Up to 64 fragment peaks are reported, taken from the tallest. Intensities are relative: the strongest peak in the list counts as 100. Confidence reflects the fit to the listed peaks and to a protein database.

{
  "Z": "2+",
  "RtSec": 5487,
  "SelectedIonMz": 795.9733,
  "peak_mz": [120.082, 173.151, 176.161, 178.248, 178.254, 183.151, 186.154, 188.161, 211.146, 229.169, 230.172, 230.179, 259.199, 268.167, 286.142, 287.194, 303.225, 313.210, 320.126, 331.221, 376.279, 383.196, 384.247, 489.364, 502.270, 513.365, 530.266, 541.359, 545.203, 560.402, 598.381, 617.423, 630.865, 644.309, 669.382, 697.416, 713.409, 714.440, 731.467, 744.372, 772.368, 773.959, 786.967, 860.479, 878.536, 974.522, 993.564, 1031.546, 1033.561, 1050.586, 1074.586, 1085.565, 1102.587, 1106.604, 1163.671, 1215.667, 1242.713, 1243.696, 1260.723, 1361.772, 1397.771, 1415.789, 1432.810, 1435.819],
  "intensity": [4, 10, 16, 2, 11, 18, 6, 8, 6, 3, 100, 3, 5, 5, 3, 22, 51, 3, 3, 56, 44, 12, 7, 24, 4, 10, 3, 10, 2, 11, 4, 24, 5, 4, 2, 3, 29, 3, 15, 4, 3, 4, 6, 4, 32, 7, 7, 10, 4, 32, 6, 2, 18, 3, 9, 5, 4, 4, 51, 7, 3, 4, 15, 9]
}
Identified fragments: 120.082 is imm(F), 183.151 is internal-PI-28, 211.146 is internal-PI, 230.172 is whole tag, 268.167 is internal-PIG, 286.142 is internal-IGD, 303.225 is a1, 320.126 is internal-GDF, 331.221 is b1, 376.279 is y1, 383.196 is internal-PIGD, 489.364 is y2, 513.365 is a3, 530.266 is internal-PIGDF, 541.359 is b3, 560.402 is y3, 598.381 is b4, 617.423 is y4, 630.865 is y10^2, 644.309 is internal-PIGDFN, 713.409 is b5, 714.440 is y5-17, 731.467 is y5, 786.967 is p-18^2, 860.479 is b6, 878.536 is y6, 974.522 is b7, 993.564 is y7, 1031.546 is b8, 1033.561 is y8-17, 1050.586 is y8, 1074.586 is a9, 1085.565 is b9-17, 1102.587 is b9, 1163.671 is y9, 1215.667 is b10, 1242.713 is y10-18, 1243.696 is y10-17, 1260.723 is y10
Hits:
1. [+229.1629]-TPIGDFNGALK[+229.1629] [99%]
Precursor mass error: +8.6 ppm; Matched intensity: 80%; Backbone bonds with an ion: 10 of 10

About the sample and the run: The sample was prepared from Desulfitobacterium hafniense DCB-2. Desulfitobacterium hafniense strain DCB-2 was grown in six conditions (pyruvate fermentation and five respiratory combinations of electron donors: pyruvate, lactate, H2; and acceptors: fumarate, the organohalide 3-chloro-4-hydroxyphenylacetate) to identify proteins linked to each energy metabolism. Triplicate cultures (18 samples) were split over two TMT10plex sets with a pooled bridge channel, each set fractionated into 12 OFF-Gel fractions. Enzyme used for proteolysis: trypsin. MS instrument: Orbitrap Fusion Lumos | fragmentation: HCD.